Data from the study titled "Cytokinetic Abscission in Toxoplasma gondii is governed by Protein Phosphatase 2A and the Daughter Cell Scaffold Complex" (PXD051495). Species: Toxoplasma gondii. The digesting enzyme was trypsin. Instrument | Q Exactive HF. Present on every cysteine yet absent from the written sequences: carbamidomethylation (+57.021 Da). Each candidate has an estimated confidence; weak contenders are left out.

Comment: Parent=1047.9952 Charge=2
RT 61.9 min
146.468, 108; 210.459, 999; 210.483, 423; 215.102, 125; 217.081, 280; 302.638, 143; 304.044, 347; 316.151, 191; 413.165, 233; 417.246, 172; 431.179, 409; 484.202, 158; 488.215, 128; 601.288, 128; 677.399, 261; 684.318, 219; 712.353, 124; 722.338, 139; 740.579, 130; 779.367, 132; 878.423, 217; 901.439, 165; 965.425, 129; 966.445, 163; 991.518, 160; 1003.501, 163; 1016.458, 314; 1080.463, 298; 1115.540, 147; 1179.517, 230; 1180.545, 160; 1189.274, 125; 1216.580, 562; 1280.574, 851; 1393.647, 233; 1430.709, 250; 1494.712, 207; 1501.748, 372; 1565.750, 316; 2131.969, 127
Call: SEVDVATITVDQDTADM[Oxidation]LR (99%)
Molecular formula: C85H143N23O36S; Explained intensity: 55%; Cleavages seen: 11 of 18; Observed mass: 2093.976 Da; Order not fixed by the main ion series: S1-E2, Q12-D13, T14-R19
Annotated peaks:
1280.574 y11
1216.580 y11-64
431.179 b4
1501.748 y14-64
1565.750 y14
1016.458 y9-64
1080.463 y9
217.081 b2
1430.709 y13-64
1393.647 y12
413.165 b4-18
1179.517 y10
684.318 b7-18
1494.712 y13
316.151 b3
901.439 y8-64
722.338 y6
965.425 y8
601.288 b6